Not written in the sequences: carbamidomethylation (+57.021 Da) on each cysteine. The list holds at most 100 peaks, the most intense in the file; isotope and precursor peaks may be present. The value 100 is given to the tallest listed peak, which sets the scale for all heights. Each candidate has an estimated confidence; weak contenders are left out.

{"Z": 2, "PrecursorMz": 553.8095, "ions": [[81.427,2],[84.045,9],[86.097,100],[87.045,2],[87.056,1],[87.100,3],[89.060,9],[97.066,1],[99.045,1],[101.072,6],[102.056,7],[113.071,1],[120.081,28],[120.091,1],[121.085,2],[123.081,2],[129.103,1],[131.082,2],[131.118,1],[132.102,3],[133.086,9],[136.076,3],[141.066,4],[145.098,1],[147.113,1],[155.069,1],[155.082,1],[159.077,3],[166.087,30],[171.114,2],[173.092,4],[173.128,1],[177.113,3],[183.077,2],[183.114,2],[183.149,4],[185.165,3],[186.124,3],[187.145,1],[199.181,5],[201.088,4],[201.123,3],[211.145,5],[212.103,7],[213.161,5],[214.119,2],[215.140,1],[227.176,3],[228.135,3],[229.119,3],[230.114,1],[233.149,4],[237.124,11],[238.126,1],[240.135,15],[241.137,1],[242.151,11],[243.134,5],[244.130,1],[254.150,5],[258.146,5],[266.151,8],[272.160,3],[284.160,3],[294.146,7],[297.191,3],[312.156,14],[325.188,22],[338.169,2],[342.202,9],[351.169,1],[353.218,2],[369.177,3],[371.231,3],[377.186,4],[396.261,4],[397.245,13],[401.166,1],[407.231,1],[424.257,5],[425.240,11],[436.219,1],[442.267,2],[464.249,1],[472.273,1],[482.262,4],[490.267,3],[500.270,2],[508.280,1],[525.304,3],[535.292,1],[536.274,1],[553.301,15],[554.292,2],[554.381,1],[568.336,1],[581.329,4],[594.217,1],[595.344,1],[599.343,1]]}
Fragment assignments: immonium E-H2O = 84.045, immonium L/I = 86.097, immonium L/I isotope = 87.100, immonium E = 102.056, immonium F = 120.081, immonium F isotope = 121.085, a(2) = 131.082, b(2)-H2O = 141.066, internal TA-CO = 145.098, internal TA-H2O = 155.082, b(2) = 159.077, y(1) = 166.087, internal LG = 171.114, internal TA = 173.092, internal TV-CO = 173.128, internal TV-H2O = 183.114, internal VL-CO = 185.165, internal TV = 201.123, internal GTA-H2O = 212.103, internal VL = 213.161, internal LE-CO = 215.140, internal EV = 229.119, internal GTA = 230.114, y(2) = 237.124, y(2) isotope = 238.126, b(3)-H2O = 240.135, b(3)-H2O isotope = 241.137, internal LE = 243.134, internal LGT-H2O = 254.150, b(3) = 258.146, internal LGT = 272.160, y(3) = 338.169, internal VLE = 342.202, b(4)-H2O = 353.218, b(4) = 371.231, y(4)-H2O = 377.186, b(5)-H2O = 482.262, y(5)-H2O = 490.267, b(5) = 500.270, y(5) = 508.280, b(6)-H2O = 581.329, b(6) = 599.343
Best candidate: GTVLEVLGTAF, 99%
Mods: none | Chemical formula: C51H83N11O16 | Calculated monoisotopic mass: 1105.6019 Da | Bond coverage: 8 of 10 | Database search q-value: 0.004 | Neutral mass: 1105.604 Da | Cleavage: one end was not made by the enzyme | Residues whose order the peaks leave open: G1-T2, L7-G8

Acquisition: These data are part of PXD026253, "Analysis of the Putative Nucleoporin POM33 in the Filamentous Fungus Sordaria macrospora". In terms of species, the sample is from Sordaria macrospora. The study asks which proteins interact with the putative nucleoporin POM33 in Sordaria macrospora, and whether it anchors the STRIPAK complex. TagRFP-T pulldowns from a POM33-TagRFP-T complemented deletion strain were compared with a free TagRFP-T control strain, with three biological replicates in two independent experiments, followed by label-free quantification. Recorded for this sample: material: mycelium; medium: biomalt maize medium (BMM), liquid; time: 3 days growth; extract: anti-TagRFP-T pulldown, in-gel tryptic digest. Protein cleavage by trypsin. Data were collected on Q Exactive HF. The peak lists were processed by MaxQuant, which moves fragments of known charge to their 1+ m/z.